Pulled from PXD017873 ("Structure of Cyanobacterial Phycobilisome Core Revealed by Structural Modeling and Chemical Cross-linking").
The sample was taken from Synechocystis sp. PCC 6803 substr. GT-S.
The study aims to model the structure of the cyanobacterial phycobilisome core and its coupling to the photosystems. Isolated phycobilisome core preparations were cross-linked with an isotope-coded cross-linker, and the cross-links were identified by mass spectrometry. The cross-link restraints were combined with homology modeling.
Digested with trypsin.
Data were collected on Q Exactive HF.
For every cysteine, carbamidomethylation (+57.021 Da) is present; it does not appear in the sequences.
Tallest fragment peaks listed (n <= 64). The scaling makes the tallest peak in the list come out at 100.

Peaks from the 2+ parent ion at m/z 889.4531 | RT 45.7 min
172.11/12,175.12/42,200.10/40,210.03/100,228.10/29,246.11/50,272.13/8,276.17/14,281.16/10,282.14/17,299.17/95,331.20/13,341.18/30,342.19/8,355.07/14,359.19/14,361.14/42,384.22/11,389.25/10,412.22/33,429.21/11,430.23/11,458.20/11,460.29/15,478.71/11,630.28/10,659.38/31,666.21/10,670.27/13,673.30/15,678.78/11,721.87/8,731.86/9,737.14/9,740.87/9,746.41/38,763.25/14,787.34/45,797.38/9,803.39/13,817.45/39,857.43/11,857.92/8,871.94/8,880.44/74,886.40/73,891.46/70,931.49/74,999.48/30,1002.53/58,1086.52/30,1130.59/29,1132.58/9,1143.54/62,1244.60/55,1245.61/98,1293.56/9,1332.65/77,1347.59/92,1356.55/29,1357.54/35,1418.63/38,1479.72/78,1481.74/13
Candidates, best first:
1. QAVFSDQANASAQALTR	0.90
PTMs: none; Elemental formula: C74H120N24O27; Backbone bonds with an ion: 14 of 16; Source protein: Slr1028 protein (slr1028, P73139); Residues: 3707-3723; Measured neutral mass: 1776.892 Da; Order not fixed by the main ion series: Q1-A2, A12-Q13
Annotated peaks:
172.11  a2
175.12  y1
200.10  b2
276.17  y2
281.16  b3-H2O
282.14  b3-NH3
299.17  b3
384.22  internal AQAL
389.25  y3
429.21  b4-NH3
460.29  y4
630.28  b6-H2O
659.38  y6
731.86  y14-NH3++
746.41  y7
817.45  y8
880.44  precursor-H2O++
931.49  y9
1002.53  y10
1130.59  y11
1245.61  y12
1332.65  y13
1479.72  y14